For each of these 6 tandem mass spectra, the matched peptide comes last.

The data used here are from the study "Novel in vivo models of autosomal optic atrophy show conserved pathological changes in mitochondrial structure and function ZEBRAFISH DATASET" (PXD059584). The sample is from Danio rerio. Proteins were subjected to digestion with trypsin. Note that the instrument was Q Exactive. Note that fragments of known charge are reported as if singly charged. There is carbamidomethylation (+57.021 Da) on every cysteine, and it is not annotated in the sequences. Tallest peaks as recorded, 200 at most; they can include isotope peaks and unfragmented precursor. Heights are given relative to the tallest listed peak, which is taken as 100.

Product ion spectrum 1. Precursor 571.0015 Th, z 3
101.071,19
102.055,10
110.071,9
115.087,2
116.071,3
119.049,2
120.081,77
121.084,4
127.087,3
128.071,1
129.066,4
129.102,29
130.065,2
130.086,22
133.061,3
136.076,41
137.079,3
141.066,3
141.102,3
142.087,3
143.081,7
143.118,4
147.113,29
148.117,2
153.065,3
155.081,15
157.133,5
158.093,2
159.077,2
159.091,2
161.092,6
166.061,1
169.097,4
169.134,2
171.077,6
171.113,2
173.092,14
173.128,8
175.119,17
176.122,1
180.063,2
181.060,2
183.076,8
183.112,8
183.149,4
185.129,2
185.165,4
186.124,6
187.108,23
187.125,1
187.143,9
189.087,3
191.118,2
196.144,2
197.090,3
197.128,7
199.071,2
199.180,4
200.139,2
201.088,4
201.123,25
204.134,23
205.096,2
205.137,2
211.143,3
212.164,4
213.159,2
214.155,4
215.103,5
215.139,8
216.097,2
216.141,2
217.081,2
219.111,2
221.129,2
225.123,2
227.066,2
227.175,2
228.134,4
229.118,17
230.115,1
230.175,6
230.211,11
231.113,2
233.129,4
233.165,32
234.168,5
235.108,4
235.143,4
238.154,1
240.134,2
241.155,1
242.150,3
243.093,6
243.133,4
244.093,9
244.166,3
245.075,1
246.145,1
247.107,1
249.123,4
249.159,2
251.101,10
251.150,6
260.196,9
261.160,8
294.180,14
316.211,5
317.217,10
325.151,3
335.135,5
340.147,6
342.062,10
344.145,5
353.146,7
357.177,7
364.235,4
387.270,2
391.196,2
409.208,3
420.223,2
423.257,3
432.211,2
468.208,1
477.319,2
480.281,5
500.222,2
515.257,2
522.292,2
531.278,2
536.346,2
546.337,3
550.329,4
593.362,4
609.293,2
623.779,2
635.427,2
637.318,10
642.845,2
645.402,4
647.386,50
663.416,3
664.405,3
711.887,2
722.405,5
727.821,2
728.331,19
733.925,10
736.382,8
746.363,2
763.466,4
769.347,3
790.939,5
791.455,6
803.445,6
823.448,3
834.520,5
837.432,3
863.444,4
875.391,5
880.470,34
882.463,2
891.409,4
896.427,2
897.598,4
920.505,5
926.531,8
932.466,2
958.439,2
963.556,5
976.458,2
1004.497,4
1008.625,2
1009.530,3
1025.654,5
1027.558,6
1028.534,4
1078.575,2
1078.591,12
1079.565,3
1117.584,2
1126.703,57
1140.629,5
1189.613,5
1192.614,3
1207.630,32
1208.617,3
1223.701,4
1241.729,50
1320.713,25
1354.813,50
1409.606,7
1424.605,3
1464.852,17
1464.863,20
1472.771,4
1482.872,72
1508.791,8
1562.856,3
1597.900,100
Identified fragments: 101.071 = imm. Q, 158.093 = y1-17, 175.119 = y1, 176.122 = y1+i, 201.123 = a2, 229.118 = b2, 340.147 = b3-17, 357.177 = b3, 790.939 = y13-17^2, 897.598 = y7, 1008.625 = y8-17, 1025.654 = y8, 1126.703 = y9, 1241.729 = y10, 1354.813 = y11, 1464.863 = y12-18, 1482.872 = y12, 1597.900 = y13
Suggested sequence: IDQLDTQIRLLNIR (0.99)
Theoretical neutral mass: 1709.9788 Da
Precursor mass error: +2.2 ppm
Cleavages seen: 8 of 13
Organism: Danio rerio
Order not fixed by the main ion series: I8-I13

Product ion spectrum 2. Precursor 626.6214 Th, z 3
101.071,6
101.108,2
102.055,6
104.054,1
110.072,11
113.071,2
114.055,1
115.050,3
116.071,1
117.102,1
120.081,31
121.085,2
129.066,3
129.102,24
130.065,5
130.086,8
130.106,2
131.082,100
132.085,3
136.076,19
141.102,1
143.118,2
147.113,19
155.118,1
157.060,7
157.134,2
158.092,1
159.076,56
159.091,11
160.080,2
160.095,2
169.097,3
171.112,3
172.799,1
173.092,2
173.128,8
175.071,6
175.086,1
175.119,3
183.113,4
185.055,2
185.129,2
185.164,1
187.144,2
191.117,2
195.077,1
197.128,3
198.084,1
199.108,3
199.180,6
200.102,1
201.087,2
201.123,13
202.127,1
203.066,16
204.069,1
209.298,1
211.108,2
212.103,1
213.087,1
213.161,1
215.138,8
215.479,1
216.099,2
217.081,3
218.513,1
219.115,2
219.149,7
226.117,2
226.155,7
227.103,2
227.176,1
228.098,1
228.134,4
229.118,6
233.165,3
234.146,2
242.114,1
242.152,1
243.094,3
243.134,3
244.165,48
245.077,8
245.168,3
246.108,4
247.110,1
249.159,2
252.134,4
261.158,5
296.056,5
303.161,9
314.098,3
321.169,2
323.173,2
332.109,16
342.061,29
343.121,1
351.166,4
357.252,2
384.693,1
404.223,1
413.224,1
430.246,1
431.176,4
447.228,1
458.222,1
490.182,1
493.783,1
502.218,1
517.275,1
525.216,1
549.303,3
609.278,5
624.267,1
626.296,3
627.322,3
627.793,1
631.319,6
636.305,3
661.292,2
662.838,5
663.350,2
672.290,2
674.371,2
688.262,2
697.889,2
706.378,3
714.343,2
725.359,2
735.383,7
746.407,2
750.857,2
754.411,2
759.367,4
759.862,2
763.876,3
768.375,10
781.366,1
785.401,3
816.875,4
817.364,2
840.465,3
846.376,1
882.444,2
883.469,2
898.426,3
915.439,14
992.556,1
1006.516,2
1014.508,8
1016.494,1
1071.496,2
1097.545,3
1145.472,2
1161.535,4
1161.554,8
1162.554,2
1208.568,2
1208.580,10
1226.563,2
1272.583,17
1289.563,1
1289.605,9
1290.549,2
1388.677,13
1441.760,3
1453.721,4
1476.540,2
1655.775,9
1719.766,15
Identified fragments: 101.071 = imm. Q, 101.108 = imm. K, 102.055 = imm. E, 104.054 = imm. M, 110.072 = imm. H, 120.081 = imm. F, 121.085 = imm. F+i, 129.102 = y1-18, 130.086 = y1-17, 130.106 = y1-18+i, 131.082 = a2, 132.085 = a2+i, 147.113 = y1, 159.076 = b2, 159.091 = imm. W, 160.080 = b2+i, 160.095 = imm. W+i, 175.071 = internal SD-28, 185.055 = internal SD-18, 201.123 = internal EV-28, 202.127 = internal EV-28+i, 203.066 = internal SD, 204.069 = internal SD+i, 211.108 = internal EV-18, 217.081 = internal DE-28, 219.115 = internal M(ox)V-28, 226.155 = y2-18, 228.098 = b3-18, 228.134 = internal VQ, 229.118 = internal EV, 244.165 = y2, 245.077 = internal DE, 245.168 = y2+i, 246.108 = b3, 247.110 = internal M(ox)V, 314.098 = internal SDE-18, 332.109 = internal SDE, 343.121 = b4-18, 384.693 = y6^2, 430.246 = y3, 431.176 = internal SDEV, 458.222 = y7^2, 490.182 = b5, 517.275 = y4, 525.216 = internal HNSW, 624.267 = b11^2, 631.319 = y5, 636.305 = y10-18^2, 672.290 = b12-18^2, 750.857 = y12-17^2, 759.367 = y12^2, 759.862 = y12^2+i, 768.375 = y6, 816.875 = y13^2, 898.426 = y7-17, 915.439 = y7, 1014.508 = y8, 1097.545 = y9-64, 1161.554 = y9, 1162.554 = y9+i, 1272.583 = y10-17, 1289.605 = y10, 1388.677 = y11, 1453.721 = y12-64, 1655.775 = y14-64, 1719.766 = y14
Suggested sequence: SASDEVQM(ox)VFHNSWPK (0.99)
Theoretical neutral mass: 1876.8414 Da
Precursor mass error: +0.5 ppm
Cleavages seen: 14 of 15
Organism: Danio rerio
Order not fixed by the main ion series: S1-A2

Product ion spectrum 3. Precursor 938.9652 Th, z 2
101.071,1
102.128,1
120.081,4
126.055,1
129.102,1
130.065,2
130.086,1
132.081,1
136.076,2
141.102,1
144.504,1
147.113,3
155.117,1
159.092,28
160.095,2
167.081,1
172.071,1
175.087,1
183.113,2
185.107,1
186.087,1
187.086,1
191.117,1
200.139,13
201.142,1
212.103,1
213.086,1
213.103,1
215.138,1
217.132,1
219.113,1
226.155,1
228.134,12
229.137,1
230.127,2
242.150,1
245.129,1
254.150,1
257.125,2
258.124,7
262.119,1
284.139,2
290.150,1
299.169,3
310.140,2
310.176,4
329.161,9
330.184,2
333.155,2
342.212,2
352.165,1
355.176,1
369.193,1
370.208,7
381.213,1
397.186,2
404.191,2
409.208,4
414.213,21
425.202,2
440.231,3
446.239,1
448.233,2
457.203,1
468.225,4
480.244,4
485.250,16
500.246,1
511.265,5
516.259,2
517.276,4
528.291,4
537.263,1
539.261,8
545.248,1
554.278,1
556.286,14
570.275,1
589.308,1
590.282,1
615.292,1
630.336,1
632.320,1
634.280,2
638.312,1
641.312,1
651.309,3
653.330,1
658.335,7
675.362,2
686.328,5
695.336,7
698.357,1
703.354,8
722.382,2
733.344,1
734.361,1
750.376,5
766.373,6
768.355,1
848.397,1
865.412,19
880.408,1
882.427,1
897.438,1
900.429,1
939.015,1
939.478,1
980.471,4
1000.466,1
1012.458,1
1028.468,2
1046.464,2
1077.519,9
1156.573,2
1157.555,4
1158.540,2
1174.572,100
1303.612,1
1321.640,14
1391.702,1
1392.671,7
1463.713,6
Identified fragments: 120.081 = imm. F, 129.102 = y1-18, 130.086 = y1-17, 136.076 = imm. Y, 147.113 = y1, 159.092 = imm. W, 160.095 = imm. W+i, 172.071 = internal GN, 191.117 = internal AF-28, 200.139 = a2, 201.142 = a2+i, 213.086 = internal PD, 217.132 = internal FP-28, 219.113 = internal AF, 228.134 = b2, 229.137 = b2+i, 230.127 = internal WA-28, 245.129 = internal FP, 258.124 = internal WA, 290.150 = internal AAF, 310.140 = internal PPD, 310.176 = y2, 329.161 = internal WAA, 397.186 = b3-17, 409.208 = internal PPDV, 414.213 = b3, 425.202 = y3, 468.225 = b4-17, 480.244 = internal PPDVA, 485.250 = b4, 528.291 = a5, 537.263 = internal PPDVAG, 539.261 = y10^2, 556.286 = b5, 638.312 = y5, 675.362 = a6, 686.328 = b6-17, 695.336 = y6, 703.354 = b6, 766.373 = y7, 980.471 = y9, 1077.519 = y10, 1157.555 = y11-17, 1174.572 = y11, 1321.640 = y12, 1392.671 = y13, 1463.713 = y14
Suggested sequence: NLWAAFPPDVAGNVDYK (0.99)
Theoretical neutral mass: 1875.9155 Da
Precursor mass error: +0.2 ppm
Cleavages seen: 13 of 16
Order not fixed by the main ion series: N1-L2, D9-V10, N13-V14

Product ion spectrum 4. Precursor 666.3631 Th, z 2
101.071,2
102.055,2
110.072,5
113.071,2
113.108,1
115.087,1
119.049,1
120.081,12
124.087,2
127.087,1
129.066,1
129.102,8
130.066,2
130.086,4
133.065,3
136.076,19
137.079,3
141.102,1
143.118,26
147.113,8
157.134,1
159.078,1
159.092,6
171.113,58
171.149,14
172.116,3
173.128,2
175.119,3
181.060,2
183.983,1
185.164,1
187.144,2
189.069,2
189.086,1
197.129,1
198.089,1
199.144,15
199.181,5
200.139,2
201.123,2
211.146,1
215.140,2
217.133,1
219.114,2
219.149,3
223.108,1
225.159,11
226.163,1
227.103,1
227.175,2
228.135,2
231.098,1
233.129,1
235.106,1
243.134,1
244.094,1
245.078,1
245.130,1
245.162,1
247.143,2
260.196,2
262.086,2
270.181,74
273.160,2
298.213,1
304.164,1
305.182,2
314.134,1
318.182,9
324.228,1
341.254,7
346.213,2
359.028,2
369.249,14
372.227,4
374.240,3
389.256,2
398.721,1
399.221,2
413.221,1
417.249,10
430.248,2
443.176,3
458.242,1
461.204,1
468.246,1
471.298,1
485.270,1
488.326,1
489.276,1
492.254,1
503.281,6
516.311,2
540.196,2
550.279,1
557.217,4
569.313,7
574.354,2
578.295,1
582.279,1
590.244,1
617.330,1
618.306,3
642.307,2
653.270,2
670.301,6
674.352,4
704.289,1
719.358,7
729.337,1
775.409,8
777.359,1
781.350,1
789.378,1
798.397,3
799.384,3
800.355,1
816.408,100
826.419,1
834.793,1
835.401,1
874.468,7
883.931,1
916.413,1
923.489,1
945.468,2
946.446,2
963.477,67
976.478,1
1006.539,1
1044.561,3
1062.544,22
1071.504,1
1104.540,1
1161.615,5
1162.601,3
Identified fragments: 102.055 = imm. E, 120.081 = imm. F, 129.102 = y1-18, 130.086 = y1-17, 143.118 = a2, 147.113 = y1, 171.113 = b2, 171.149 = internal VV-28, 172.116 = b2+i, 199.144 = internal VV, 200.139 = internal NL-28, 217.133 = internal FP-28, 219.149 = internal VF-28, 228.135 = internal NL, 244.094 = internal EN, 245.078 = internal DE, 245.130 = internal FP, 247.143 = internal VF, 260.196 = y2, 270.181 = b3, 298.213 = internal VVV, 314.134 = internal PTD, 341.254 = a4, 346.213 = internal VVF, 369.249 = b4, 374.240 = y3, 443.176 = internal PTDE, 461.204 = internal FPTD, 485.270 = y4-18, 503.281 = y4, 557.217 = internal PTDEN, 618.306 = y5, 670.301 = internal PTDENL, 719.358 = y6, 798.397 = y7-18, 799.384 = y7-17, 816.408 = y7, 945.468 = y8-18, 946.446 = y8-17, 963.477 = y8, 1062.544 = y9, 1161.615 = y10
Suggested sequence: AVVVFPTDENLK (0.99)
Theoretical neutral mass: 1330.7133 Da
Precursor mass error: -1.2 ppm
Cleavages seen: 10 of 11
Organism: Danio rerio
Order not fixed by the main ion series: A1-V2

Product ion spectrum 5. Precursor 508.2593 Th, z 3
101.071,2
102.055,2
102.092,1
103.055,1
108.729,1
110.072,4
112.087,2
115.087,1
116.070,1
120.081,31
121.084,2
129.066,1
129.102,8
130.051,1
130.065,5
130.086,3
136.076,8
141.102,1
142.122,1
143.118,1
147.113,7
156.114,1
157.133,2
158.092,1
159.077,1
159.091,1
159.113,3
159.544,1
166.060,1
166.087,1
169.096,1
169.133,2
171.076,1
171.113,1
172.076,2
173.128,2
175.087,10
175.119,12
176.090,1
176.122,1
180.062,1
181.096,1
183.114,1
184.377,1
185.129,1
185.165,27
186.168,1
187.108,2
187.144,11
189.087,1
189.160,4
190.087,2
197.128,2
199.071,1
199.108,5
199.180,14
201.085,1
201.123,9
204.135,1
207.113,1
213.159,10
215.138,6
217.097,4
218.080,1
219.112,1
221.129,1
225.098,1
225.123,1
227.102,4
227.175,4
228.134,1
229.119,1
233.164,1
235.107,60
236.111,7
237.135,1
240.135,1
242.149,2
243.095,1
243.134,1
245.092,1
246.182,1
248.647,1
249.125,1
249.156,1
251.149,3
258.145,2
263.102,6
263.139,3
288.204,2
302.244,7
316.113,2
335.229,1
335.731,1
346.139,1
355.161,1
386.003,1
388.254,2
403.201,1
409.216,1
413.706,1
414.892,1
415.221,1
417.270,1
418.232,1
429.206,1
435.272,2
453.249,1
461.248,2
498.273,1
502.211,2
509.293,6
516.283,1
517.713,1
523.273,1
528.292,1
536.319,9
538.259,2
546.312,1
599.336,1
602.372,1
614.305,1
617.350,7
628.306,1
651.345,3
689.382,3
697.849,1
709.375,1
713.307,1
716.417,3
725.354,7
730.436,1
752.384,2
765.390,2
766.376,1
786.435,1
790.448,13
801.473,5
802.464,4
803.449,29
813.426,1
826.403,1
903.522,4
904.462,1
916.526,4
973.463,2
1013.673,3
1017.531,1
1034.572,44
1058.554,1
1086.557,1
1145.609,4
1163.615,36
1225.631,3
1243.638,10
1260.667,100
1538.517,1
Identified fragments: 102.055 = imm. E, 112.087 = imm. R-17, 120.081 = imm. F, 121.084 = imm. F+i, 158.092 = y1-17, 175.119 = y1, 176.122 = y1+i, 199.108 = internal PE-28, 215.138 = internal EL-28, 221.129 = internal TF-28, 225.123 = internal EL-18, 227.102 = internal PE, 235.107 = a2, 236.111 = a2+i, 243.134 = internal EL, 245.092 = b2-18, 249.125 = internal TF, 263.102 = b2, 288.204 = y2, 435.272 = y3, 461.248 = y7^2, 536.319 = y4, 651.345 = y5, 725.354 = internal PELRND, 765.390 = y6, 904.462 = y7-17, 1034.572 = y8, 1145.609 = y9-18, 1163.615 = y9, 1243.638 = y10-17, 1260.667 = y10
Suggested sequence: DFPELRNDTFLR (0.99)
Theoretical neutral mass: 1521.7576 Da
Precursor mass error: -1.0 ppm
Cleavages seen: 10 of 11
Organism: Danio rerio
Order not fixed by the main ion series: D1-F2

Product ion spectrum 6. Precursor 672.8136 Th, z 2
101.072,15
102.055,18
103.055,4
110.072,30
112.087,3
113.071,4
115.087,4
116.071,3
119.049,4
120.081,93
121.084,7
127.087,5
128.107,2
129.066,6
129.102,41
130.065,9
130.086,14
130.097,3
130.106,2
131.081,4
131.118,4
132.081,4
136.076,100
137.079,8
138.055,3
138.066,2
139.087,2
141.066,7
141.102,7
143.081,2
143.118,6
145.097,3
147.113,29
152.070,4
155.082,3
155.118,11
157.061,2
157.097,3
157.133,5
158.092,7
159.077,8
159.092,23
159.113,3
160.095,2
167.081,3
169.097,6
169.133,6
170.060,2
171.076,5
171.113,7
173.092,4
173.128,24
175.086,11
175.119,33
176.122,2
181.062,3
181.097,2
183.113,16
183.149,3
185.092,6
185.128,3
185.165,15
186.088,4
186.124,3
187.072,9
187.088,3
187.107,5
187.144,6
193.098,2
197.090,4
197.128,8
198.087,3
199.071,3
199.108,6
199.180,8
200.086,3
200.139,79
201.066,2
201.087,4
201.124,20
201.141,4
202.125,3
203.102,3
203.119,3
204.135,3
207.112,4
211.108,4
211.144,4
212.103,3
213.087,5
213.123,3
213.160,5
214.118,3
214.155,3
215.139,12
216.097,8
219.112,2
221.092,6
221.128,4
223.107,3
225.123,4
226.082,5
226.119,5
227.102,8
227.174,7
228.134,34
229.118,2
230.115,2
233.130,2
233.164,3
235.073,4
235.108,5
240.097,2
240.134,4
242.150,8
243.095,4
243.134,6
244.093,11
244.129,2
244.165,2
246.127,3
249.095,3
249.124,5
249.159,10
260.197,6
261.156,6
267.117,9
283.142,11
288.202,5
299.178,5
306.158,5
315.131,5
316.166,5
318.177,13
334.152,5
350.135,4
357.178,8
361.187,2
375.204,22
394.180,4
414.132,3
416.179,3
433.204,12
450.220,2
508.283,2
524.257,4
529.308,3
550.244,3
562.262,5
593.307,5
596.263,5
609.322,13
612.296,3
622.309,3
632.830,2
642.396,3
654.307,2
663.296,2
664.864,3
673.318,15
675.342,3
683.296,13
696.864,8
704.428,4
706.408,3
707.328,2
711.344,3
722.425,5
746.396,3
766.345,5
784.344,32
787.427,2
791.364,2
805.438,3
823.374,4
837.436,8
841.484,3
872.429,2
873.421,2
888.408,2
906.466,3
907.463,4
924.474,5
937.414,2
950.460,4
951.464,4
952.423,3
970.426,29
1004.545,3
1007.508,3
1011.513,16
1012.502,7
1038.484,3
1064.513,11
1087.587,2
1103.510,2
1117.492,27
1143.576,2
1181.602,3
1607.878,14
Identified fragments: 120.081 = imm. F, 121.084 = imm. F+i, 129.102 = y1-18, 130.086 = y1-17, 136.076 = imm. Y, 137.079 = imm. Y+i, 147.113 = y1, 159.092 = imm. W, 160.095 = imm. W+i, 200.139 = a2, 211.108 = b2-17, 228.134 = b2, 244.129 = y2-17, 261.156 = y2, 318.177 = y3, 375.204 = b3, 416.179 = y4-17, 433.204 = y4, 550.244 = y9-18^2, 596.263 = y5, 683.296 = y6, 784.344 = y7, 952.423 = y8-18, 970.426 = y8, 1117.492 = y9
Suggested sequence: NLFWTSYDGNK (0.99)
Theoretical neutral mass: 1343.6146 Da
Precursor mass error: -1.5 ppm
Cleavages seen: 9 of 10
Organism: Danio rerio
Order not fixed by the main ion series: N1-L2